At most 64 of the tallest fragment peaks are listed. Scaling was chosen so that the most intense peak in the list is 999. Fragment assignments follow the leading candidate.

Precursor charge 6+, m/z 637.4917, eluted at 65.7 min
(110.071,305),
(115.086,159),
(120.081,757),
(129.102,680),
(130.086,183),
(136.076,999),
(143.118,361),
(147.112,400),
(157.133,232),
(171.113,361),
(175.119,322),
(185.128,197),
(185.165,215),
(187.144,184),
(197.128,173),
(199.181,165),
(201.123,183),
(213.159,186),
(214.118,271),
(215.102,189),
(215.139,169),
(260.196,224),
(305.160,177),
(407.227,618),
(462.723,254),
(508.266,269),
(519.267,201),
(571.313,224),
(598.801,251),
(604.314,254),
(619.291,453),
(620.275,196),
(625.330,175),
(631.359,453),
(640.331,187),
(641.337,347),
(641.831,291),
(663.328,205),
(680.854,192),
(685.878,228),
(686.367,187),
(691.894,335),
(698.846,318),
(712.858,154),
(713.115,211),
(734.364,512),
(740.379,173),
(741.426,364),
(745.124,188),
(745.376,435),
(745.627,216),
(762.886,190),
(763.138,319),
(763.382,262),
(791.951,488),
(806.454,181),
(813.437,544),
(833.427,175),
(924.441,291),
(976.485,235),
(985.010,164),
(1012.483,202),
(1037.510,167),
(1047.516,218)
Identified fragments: 147.112 = y1, 260.196 = y2, 1012.483 = y8, 598.801 = y10(2+), 663.328 = y11(2+), 698.846 = y12(2+), 734.364 = y13(2+), 924.441 = b8, 462.723 = b8(2+), 519.267 = b9(2+), 604.314 = b11(2+), 985.010 = b18(2+), 129.102 = y1-H2O, 130.086 = y1-NH3, 110.071 = H immonium, 136.076 = Y immonium
Leading candidate: KHEAIETDIVAYSGRVQAVDAVAAELAAEHYHDIK
Estimated probability: 90%
Formula: C168H263N47O55
Precursor error: -4.2 ppm
Share of listed intensity explained: 30%
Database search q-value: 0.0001
Protein: Spectrin beta chain (Sptbn2, Q68FG2)
Order not shown by the fragments: K1-D8, V10-A11, Y12-A18, V19-V22, L26-A27, A28-D33

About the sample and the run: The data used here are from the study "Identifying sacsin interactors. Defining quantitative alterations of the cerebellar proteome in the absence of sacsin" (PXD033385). Species listed for the study: Homo sapiens and Mus musculus. Digestion protease: trypsin. The experiment used HCD for fragmentation.